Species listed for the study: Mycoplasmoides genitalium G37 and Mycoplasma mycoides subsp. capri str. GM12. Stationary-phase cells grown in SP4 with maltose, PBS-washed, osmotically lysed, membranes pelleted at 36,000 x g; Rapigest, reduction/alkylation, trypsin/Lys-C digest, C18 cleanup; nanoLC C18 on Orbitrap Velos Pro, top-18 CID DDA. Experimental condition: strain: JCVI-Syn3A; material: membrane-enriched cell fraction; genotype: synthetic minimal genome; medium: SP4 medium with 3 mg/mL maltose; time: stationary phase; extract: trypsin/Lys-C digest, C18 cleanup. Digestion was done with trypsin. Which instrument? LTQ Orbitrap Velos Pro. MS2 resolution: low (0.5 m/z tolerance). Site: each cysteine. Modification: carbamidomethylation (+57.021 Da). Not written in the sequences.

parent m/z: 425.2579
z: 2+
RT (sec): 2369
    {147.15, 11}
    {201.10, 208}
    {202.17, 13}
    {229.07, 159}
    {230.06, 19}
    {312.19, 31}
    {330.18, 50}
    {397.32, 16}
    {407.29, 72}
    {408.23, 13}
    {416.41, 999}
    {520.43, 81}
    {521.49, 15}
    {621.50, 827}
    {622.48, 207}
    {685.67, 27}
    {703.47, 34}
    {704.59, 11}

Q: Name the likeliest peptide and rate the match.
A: DLTLFIK, probability 98%

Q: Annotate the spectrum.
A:
147.15,y1
201.10,a2
229.07,b2
312.19,b3-H2O
330.18,b3
407.29,y3
408.23,y3 isotope
416.41,parent-H2O²⁺
520.43,y4
521.49,y4 isotope
621.50,y5
622.48,y5 isotope
703.47,b6
704.59,b6 isotope

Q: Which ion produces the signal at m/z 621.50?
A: The signal at m/z 621.50 is annotated y5: the last 5 residues (TLFIK), charge 1+.